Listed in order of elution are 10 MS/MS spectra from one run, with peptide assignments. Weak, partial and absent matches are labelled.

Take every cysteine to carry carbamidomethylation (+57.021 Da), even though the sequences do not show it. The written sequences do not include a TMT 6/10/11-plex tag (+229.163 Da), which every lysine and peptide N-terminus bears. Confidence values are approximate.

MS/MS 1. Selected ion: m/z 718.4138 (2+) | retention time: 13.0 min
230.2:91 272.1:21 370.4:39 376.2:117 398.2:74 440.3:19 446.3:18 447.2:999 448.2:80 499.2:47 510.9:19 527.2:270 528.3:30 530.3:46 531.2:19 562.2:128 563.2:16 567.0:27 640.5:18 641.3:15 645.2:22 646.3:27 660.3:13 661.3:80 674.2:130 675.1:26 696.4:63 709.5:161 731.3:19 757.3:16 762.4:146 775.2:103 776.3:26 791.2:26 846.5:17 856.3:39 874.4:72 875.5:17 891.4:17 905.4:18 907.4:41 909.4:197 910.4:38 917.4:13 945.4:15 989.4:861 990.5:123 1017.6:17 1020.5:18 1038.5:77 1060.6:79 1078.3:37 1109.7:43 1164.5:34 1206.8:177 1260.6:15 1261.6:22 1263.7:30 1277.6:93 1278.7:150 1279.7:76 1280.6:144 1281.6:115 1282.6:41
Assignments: y1 at 376.2, y2 at 447.2, y3 at 562.2, y4 at 661.3, y5 at 762.4, y6 at 909.4, y7 at 1038.5, b2 at 398.2, b3 at 527.2, b4 at 674.2, b5 at 775.2, b6 at 874.4, b7 at 989.4, b8 at 1060.6, y6-H2O at 891.4, y7-H2O at 1020.5, b6-H2O at 856.3, a3 at 499.2, a4 at 646.3, p-H2O 2+ at 709.5, y2 13C at 448.2, b3 13C at 528.3, y3 13C at 563.2, b4 13C at 675.1, b5 13C at 776.3, b6 13C at 875.5, y6 13C at 910.4, b7 13C at 990.5
Hits:
1) PAEFTVDAK	99%
Chemical formula: C60[13C]8H108N12[15N]2O19 | Theoretical neutral mass: 1434.8124 Da | Bond coverage: 7 of 8 | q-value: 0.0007 | Order not shown by the fragments: P1-A2

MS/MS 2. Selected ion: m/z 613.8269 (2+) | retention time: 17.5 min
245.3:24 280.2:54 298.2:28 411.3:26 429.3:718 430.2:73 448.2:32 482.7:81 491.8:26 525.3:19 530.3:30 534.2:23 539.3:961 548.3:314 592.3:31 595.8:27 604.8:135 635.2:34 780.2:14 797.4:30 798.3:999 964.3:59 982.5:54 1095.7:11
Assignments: y2 at 245.3, y4 at 429.3, y5 at 592.3, b4 at 548.3, b5 at 635.2, b6 at 798.3, b8 at 982.5, b9 at 1095.7, y4-H2O at 411.3, b4-H2O at 530.3, b8-H2O at 964.3, p-H2O 2+ at 604.8, y4 13C at 430.2
Hits:
1) SSGSSYPSLL	99%
Chemical formula: C51[13C]4H88N11[15N]O19 | Theoretical neutral mass: 1225.6393 Da | Bond coverage: 5 of 9 | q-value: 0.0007 | Order not shown by the fragments: S1-S4, P7-S8

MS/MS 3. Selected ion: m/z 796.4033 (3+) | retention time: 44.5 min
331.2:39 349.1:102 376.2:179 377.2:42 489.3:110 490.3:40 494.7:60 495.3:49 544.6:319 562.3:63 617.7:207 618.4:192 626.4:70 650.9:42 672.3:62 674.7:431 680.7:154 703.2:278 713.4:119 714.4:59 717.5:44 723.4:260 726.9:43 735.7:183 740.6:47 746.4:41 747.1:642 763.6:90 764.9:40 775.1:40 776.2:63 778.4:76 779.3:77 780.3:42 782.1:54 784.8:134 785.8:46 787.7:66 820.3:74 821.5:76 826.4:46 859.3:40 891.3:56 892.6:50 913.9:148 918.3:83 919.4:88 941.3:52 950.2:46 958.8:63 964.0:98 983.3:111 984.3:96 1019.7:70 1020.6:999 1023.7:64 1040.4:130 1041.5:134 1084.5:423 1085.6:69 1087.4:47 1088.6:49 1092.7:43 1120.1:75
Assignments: y3 at 349.1, y9 at 983.3, y10 at 1040.4, y12 2+ at 650.9, b8 at 1087.4, b9 2+ at 617.7, b10 2+ at 674.7, b11 2+ at 703.2, b18 2+ at 1084.5
Hits:
1) CLAAEDVVFIGPDTHAIQAM	60%
2) another sequence or form	40%

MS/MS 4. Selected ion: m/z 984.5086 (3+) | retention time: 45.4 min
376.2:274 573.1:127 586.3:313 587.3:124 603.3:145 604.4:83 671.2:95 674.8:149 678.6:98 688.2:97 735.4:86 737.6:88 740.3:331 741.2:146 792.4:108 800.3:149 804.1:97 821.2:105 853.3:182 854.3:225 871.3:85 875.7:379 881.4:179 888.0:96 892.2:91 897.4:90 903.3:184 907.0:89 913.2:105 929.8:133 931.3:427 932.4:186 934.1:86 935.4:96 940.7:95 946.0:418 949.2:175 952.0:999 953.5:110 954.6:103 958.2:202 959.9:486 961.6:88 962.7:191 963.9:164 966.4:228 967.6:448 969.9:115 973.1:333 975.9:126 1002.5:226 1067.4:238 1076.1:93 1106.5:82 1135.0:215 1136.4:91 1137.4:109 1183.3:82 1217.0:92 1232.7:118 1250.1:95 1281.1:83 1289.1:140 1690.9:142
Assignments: y1 at 376.2, y3 at 586.3, y7 at 1106.5, y15 2+ at 962.7, b4 at 671.2, b5 at 800.3, b6 at 931.3, b14 2+ at 888.0, b21 2+ at 1289.1, y4-H2O at 735.4, y5-H3PO4 at 792.4, y9-H3PO4 at 1136.4, y15-H2O 2+ at 953.5, b20-H3PO4 2+ or b19 2+ at 1183.3, p-H3PO4 3+ at 952.0, y3 13C at 587.3, b6 13C at 932.4
Hits:
1) LEAQEMPSQLFTLGASEHS(+79.97)PLK	75%
2) another sequence or form	25%

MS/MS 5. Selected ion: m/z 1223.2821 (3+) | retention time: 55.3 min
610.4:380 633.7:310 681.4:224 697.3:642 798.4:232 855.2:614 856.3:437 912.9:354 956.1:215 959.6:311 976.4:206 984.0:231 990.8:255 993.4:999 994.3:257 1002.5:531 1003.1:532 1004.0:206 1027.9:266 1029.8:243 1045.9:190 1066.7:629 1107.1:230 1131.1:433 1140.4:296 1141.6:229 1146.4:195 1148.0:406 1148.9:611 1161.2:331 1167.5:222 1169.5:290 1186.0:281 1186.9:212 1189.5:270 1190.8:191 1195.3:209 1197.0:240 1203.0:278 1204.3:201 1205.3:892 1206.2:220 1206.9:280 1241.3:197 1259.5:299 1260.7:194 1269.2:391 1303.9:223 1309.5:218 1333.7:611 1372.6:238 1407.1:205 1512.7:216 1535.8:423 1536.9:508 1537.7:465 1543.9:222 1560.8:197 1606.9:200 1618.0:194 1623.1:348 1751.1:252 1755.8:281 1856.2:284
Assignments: y3 at 610.4, y4 at 697.3, y5 at 798.4, y6 at 855.2, y7 at 1002.5, y9 at 1259.5, y10 at 1372.6, y11 at 1535.8, y20 2+ at 1189.5, b6 at 993.4, b16 2+ at 959.6, b18 2+ at 1066.7, b19 2+ at 1148.0, b21 2+ at 1269.2, b23 2+ at 1407.1, b6-NH3 at 976.4, b6 13C at 994.3, y9 13C at 1260.7
Hits:
1) EESFRDPAEVLGTGAEVDYLEQFGTSSFK picked at isotope +1	90%
2) EESFRDPAEVLGTGAEVDYLEQ(+0.98)FGTSSFK	10%
Chemical formula: C158[13C]8H250N36[15N]2O55 | Theoretical neutral mass: 3665.8143 Da | Bond coverage: 12 of 28 | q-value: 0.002 | Order not shown by the fragments: E1-D6, P7-E9, V10-E16, V17-D18, S27-K29

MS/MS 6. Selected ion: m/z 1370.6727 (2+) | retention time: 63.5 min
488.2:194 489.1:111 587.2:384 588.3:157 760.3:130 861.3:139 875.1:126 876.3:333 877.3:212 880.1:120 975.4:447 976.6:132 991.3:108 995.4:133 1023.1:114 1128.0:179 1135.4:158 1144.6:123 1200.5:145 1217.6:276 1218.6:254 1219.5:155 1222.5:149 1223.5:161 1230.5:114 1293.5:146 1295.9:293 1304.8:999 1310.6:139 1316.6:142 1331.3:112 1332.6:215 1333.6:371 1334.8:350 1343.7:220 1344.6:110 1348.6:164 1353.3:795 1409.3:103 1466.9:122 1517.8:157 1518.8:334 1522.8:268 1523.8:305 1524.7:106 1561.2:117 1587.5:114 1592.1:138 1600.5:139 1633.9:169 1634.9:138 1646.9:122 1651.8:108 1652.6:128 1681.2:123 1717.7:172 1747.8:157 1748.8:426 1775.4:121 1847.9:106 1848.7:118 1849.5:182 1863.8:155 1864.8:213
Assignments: y4 at 488.2, y10 at 1217.6, y11 at 1332.6, y13 at 1518.8, y15 at 1717.7, y16 at 1864.8, b3 at 587.2, b5 at 876.3, b8 at 1222.5, b9 at 1293.5, y10-NH3 at 1200.5, a6 at 995.4, b3 13C at 588.3, b5 13C at 877.3, y10 13C at 1218.6
Hits:
1) ELDECFAQAN(+0.98)DQMEILDSLIR	40%
2) ELDECFAQANDQ(+0.98)MEILDSLIR	15%
3) another sequence or form	45%

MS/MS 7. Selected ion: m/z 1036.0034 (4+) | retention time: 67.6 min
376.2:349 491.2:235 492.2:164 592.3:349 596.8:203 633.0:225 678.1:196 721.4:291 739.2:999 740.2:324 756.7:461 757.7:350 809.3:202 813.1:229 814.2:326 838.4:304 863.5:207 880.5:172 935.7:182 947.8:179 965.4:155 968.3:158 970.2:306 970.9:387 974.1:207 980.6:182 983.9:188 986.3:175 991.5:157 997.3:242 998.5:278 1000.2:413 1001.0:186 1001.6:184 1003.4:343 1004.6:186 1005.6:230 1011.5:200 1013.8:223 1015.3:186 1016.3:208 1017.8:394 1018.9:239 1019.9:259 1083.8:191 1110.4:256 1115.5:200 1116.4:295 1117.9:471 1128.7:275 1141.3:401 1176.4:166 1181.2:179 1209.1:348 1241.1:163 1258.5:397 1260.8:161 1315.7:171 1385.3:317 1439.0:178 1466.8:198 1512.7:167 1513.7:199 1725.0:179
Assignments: y1 at 376.2, y2 at 491.2, y3 at 592.3, y4 at 739.2, y5 at 838.4, y6 at 1001.6, y7 at 1116.4, y11 at 1513.7, y19 2+ at 1209.1, y20 2+ at 1258.5, b7 at 1141.3, b16 2+ at 1013.8, y4-H2O or b10 2+ at 721.4, b25 2+ or b11 at 1512.7, y4 13C at 740.2
Hits:
1) DFYDEEINEGALVNTSDLNEELGQVDYVFTDK picked at isotope +1	75%
2) DFYDEEINEGALVN(+0.98)TSDLNEELGQVDYVFTDK	5%
3) another sequence or form	20%

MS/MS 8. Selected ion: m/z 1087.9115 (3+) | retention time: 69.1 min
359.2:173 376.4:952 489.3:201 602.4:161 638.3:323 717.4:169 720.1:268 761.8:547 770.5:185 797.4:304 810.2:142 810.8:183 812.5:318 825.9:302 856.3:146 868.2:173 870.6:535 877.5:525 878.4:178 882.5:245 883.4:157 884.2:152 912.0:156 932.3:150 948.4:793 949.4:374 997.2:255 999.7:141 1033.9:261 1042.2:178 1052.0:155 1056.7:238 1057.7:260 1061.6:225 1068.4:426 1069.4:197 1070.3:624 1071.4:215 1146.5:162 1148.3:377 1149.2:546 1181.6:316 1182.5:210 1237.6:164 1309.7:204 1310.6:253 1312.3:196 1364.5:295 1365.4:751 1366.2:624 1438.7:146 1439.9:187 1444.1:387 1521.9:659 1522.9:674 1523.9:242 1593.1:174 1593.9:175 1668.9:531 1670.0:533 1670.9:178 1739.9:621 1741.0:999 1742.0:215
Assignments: y1 at 376.4, y2 at 489.3, y3 at 602.4, y4 at 717.4, y5 at 877.5, y6 at 948.4, y7 at 1061.6, y11 at 1521.9, y12 at 1593.1, y12 2+ at 797.4, y14 2+ at 912.0, b1 at 359.2, b5 at 812.5, b8 at 1068.4, b9 at 1181.6, b10 at 1309.7, b11 at 1438.7, b11 2+ at 720.1, b12 2+ at 770.5, b13 at 1668.9, b14 at 1739.9, b14 2+ at 870.6, b13-H2O 2+ at 825.9, b19-H2O 2+ or y8 at 1148.3, y5 13C at 878.4, y6 13C at 949.4, b8 13C at 1069.4, b9 13C at 1182.5, y11 13C at 1522.9, b13 13C at 1670.0
Hits:
1) EPENINAALQETEAPYISIACDLIK picked at isotope +1	98%
Chemical formula: C138[13C]8H236N32[15N]2O47S | Theoretical neutral mass: 3259.7052 Da | Bond coverage: 16 of 24 | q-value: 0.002 | Order not shown by the fragments: P2-I5, N6-A8, P15-S18

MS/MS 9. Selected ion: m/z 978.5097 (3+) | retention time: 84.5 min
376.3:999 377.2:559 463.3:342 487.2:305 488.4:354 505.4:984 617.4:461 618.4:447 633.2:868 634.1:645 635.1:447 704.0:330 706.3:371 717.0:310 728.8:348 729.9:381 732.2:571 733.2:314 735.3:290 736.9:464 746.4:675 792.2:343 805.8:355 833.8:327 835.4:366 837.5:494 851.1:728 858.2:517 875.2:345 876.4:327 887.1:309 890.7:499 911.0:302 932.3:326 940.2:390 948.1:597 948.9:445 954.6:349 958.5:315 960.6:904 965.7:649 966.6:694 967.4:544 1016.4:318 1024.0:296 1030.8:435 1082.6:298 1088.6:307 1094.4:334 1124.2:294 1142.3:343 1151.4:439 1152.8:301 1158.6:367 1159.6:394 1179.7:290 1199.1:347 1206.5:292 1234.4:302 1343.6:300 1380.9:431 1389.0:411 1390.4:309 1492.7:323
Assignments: y1 at 376.3, y3 at 617.4, y4 at 746.4, y9 at 1343.6, y12 2+ at 851.1, y17 2+ at 1124.2, b18 2+ at 1094.4, b20-H2O 2+ at 1206.5
Hits:
1) VGQTAFDVADEDILGYLEELQK + a sodium ion in place of a proton (+21.982 Da) (site open)	90%

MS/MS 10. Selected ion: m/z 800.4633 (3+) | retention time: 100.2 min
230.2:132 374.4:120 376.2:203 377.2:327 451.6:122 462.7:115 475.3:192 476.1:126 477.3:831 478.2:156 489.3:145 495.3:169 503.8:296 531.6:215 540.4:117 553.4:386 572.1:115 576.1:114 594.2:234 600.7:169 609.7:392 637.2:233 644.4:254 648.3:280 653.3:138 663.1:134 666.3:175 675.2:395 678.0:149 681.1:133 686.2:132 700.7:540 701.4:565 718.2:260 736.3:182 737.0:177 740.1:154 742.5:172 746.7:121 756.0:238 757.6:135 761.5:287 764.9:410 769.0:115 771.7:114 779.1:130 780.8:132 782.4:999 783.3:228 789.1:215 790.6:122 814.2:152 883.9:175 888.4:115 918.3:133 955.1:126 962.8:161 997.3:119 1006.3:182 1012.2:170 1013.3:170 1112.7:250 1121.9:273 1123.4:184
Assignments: y1 at 376.2, y2 at 475.3, y7 at 1013.3, y8 at 1112.7, y16 2+ at 1012.2, b1 at 377.2, b4 at 648.3, b5 at 761.5, b9 2+ at 644.4, y15 2+ or b15 2+ at 962.8
Hits:
1) FVTAIWNLLVTTGQEVK + a sodium ion in place of a proton (+21.982 Da) (site open)	90%

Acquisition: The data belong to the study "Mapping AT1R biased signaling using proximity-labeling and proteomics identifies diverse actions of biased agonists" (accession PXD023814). Origin (species): Homo sapiens. Sample conditions: material: cells (streptavidin-enriched proximity-labeled proteins); genotype: doxycycline-inducible AT1R-APEX overexpression; extract: biotin-streptavidin enrichment; method: TMT multiplexed labeling, Orbitrap. Protein cleavage by trypsin. For these spectra the fragmentation method was CID. Fragments were measured at unit resolution, so match them within 0.5 m/z.